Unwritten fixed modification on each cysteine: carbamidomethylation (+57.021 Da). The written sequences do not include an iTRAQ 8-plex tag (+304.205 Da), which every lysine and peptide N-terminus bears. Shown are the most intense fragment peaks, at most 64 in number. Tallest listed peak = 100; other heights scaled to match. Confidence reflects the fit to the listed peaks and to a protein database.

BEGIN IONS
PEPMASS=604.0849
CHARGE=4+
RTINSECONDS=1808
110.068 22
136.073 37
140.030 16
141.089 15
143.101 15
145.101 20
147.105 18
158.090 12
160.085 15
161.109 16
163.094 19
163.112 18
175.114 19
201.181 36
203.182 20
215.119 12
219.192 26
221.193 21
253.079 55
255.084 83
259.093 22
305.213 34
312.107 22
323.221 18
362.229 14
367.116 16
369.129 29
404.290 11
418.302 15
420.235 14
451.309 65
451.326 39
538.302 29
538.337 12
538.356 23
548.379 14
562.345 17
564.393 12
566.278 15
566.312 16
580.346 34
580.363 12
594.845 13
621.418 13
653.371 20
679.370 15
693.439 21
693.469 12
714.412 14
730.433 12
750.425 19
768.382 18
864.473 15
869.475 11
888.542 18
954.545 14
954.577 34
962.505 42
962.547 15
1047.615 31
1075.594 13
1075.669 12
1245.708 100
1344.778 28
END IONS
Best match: LRQ(deam)DGSLIGVLSTDN(deam)SK
Match confidence: favoured, 80%
Other candidates: LRQ(deam)DGSLIGVLSTDNSK as its M+1 isotope [outside chance, 10%]; LR(cit)QDGSLIGVLSTDN(deam)SK [outside chance, 5%]
Fragment ions, taking the likeliest candidate: 451.326 [y1]; 538.356 [y2]; 653.371 [y3]; 418.302 [b1]; 962.505 [b6]; 1075.594 [b7]; 538.302 [b7^2]; 594.845 [b8^2]; 1245.708 [b9]; 1344.778 [b10]; 305.213 [cleaved tag]

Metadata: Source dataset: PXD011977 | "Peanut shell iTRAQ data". The sample originates from Arachis hypogaea. Conditions of this sample: run type: fraction series; material: shell; extract: high-pH reversed-phase peptide fraction; itraq channels: mixed treatment conditions. The digest was prepared with trypsin. The data come from TripleTOF 5600.